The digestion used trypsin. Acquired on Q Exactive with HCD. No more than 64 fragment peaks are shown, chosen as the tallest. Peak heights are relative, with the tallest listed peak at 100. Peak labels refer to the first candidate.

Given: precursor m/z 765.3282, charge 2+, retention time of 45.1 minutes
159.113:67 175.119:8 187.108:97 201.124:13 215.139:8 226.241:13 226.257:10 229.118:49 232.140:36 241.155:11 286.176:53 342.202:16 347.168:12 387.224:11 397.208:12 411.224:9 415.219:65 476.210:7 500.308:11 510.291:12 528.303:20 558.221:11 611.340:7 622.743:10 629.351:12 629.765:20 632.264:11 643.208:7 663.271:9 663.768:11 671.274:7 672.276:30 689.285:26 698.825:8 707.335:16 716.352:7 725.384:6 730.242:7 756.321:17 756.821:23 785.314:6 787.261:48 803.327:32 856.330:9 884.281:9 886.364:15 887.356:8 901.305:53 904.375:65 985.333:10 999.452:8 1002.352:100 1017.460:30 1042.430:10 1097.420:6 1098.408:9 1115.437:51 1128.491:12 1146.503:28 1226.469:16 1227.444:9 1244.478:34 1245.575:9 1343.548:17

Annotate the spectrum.
y9 1002.352
b2 187.108
a2 159.113
y9-H3PO4 904.375
b4 415.219
b3 286.176
y8 901.305
y10 1115.437
internal VE 229.118
y7 787.261
y2 232.140
y11 1244.478
y8-H3PO4 803.327
y12^2+ 672.276
y10-H3PO4 1017.460
y11-H3PO4 1146.503
y7-H3PO4 689.285
prec-NH3^2+ 756.821
b5 528.303
y12 1343.548
prec-H2O^2+ 756.321
internal VEL 342.202
y11-H2O 1226.469
internal VE-CO 201.124
b4-H2O 397.208
b6 629.351
y3 347.168
b5-H2O 510.291
y6-H3PO4 632.264
y12-NH3^2+ 663.768
a5 500.308
y10^2+ 558.221
a4 387.224
y9-NH3 985.333
y11^2+ 622.743
y8-NH3 884.281
y12-H2O^2+ 663.271
y12-H3PO4 1245.575
y11-NH3 1227.444
y10-NH3 1098.408
y1 175.119
internal LT 215.139
b6-H2O 611.340
y5 643.208
y6 730.242
y4 476.210
y10-H2O 1097.420
b7-H2O 725.384

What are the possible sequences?
SVVELTNGSS(ph)EDGR (strong) or SVVELTNGS(ph)SEDGR (very weak)

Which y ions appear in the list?
y1, y2, y3, y4, y5, y6, y7, y8, y9, y10, y11 and y12.

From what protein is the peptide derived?
Oligouridylate-binding protein 1A (UBP1A, Q9SYG4), residues 241 to 254 (other genes whose proteins hold it: 2).

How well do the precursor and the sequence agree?
The calculated value is m/z 765.3276, and the resulting error is +0.8 ppm.